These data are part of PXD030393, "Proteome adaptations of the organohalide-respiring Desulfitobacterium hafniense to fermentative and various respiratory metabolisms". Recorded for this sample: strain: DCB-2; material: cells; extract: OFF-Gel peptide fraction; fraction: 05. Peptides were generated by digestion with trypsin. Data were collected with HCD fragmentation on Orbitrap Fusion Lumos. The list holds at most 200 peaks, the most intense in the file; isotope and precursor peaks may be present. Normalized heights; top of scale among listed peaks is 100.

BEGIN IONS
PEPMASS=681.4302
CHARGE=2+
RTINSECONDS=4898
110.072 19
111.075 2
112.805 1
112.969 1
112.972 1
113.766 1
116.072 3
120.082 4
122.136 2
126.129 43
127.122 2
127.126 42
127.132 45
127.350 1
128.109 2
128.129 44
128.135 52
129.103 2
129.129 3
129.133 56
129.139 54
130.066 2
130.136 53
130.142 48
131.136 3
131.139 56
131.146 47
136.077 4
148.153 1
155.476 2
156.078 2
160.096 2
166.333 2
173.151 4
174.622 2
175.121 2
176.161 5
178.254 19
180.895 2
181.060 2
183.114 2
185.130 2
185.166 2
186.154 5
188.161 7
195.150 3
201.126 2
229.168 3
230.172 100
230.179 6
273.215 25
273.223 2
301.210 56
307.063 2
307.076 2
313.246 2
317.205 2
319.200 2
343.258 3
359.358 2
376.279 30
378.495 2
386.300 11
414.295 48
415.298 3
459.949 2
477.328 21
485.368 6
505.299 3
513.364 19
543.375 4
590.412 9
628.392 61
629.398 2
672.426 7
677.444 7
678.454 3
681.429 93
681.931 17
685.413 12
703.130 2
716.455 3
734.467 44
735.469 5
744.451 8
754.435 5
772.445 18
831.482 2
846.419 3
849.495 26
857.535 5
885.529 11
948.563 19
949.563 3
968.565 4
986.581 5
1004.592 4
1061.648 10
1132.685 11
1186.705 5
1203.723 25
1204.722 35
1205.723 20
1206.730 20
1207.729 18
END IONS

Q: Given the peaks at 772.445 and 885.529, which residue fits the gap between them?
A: Delta = 113.084; match: leucine or isoleucine (L/I) (residue mass 113.084).

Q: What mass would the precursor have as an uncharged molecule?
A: 1360.846 Da, which is the difference m/z − 1.00728 multiplied by 2.

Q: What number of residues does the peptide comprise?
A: Peptide length = 9 residues.

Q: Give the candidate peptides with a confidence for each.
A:
1. [TMT6plex]-ALVDGSLTK[TMT6plex] - 0.99

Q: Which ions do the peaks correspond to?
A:
230.172  tag ion
681.429  precursor++
628.392  b4+
129.133  tag reporter
131.139  tag reporter
301.210  b1+
129.139  tag reporter
130.136  tag reporter
128.135  tag reporter
130.142  tag reporter
414.295  b2+
131.146  tag reporter
127.132  tag reporter
734.467  y5+
128.129  tag reporter
126.129  tag reporter
127.126  tag reporter
376.279  y1+
849.495  y6+
273.215  a1+
477.328  y2+
513.364  b3+
948.563  y7+
772.445  b6+
681.931  precursor++ M+1
685.413  b5+
885.529  b7+
386.300  a2+
1061.648  y8+
590.412  y3+
744.451  a6+
672.426  precursor-H2O++
677.444  y4+
485.368  a3+
754.435  b6-H2O+
857.535  a7+
735.469  y5+ M+1
986.581  b8+
968.565  b8-H2O+
949.563  y7+ M+1
129.129  tag reporter
678.454  y4+ M+1
415.298  b2+ M+1
131.136  tag reporter
716.455  y5-H2O+
831.482  y6-H2O+
183.114  int SL-H2O
629.398  b4+ M+1
201.126  int SL
127.122  tag reporter

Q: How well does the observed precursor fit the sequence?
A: The calculated m/z comes out at 681.4239, for an error of +9.3 ppm.

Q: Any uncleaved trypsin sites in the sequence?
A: The peptide contains none.

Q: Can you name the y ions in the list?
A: y1, y2, y3, y4, y5, y6, y7 and y8.